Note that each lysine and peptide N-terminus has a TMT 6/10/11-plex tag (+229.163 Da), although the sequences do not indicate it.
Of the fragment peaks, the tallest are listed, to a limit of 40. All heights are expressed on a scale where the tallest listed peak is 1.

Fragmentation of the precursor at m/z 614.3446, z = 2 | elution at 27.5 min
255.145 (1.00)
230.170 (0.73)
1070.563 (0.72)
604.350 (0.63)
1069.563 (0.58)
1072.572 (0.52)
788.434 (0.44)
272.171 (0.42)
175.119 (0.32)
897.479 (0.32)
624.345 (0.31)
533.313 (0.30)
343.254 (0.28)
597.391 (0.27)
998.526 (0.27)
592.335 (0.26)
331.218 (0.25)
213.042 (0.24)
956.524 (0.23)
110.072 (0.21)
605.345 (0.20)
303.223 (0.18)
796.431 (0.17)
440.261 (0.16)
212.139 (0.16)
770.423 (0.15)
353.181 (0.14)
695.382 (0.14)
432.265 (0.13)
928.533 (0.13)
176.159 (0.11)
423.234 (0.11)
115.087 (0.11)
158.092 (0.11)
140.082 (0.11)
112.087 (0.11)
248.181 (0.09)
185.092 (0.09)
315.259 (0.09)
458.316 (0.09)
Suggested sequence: TTTAPSPAPR
Estimated confidence: near certain
Mods: only the fixed ones | Chemical formula: C50[13C]4H91N14[15N]O17 | Calculated mass: 1226.6822 Da | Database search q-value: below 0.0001 | Protein: LIM domain 7 (LMO7, A0A3Q2H949) | Measured neutral mass: 1226.675 Da
Labelled peaks:
255.145 (1.00) (y2-NH3+)
230.170 (0.73) (cleaved tag)
1070.563 (0.72) (unassigned)
604.350 (0.63) (b4+)
1069.563 (0.58) (unassigned)
1072.572 (0.52) (unassigned)
788.434 (0.44) (b6+)
272.171 (0.42) (y2+)
175.119 (0.32) (y1+)
897.479 (0.32) (y9+)
624.345 (0.31) (y6+)
533.313 (0.30) (b3+)
343.254 (0.28) (unassigned)
597.391 (0.27) (unassigned)
998.526 (0.27) (unassigned)
592.335 (0.26) (unassigned)
331.218 (0.25) (b1+)
213.042 (0.24) (unassigned)
956.524 (0.23) (b8+)
110.072 (0.21) (unassigned)
605.345 (0.20) (precursor-H2O++)
303.223 (0.18) (a1+)
796.431 (0.17) (y8+)
440.261 (0.16) (y4+)
212.139 (0.16) (unassigned)
770.423 (0.15) (b6-H2O+)
353.181 (0.14) (APSP internal)
695.382 (0.14) (y7+)
432.265 (0.13) (b2+)
928.533 (0.13) (a8+)
176.159 (0.11) (unassigned)
423.234 (0.11) (y4-NH3+)
115.087 (0.11) (unassigned)
158.092 (0.11) (y1-NH3+)
140.082 (0.11) (unassigned)
112.087 (0.11) (Imm-R-NH3)
248.181 (0.09) (unassigned)
185.092 (0.09) (PS internal)
315.259 (0.09) (unassigned)
458.316 (0.09) (unassigned)

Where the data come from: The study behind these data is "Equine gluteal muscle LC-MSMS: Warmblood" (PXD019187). Species sampled: Equus caballus. Experimental condition: strain: Warmblood; material: gluteus medius muscle; mixed groups: myofibrillar myopathy and control horses in one TMT10 set; extract: RIPA buffer protein extract, tryptic peptides. Digestion enzyme: trypsin. Recorded on Q Exactive HF.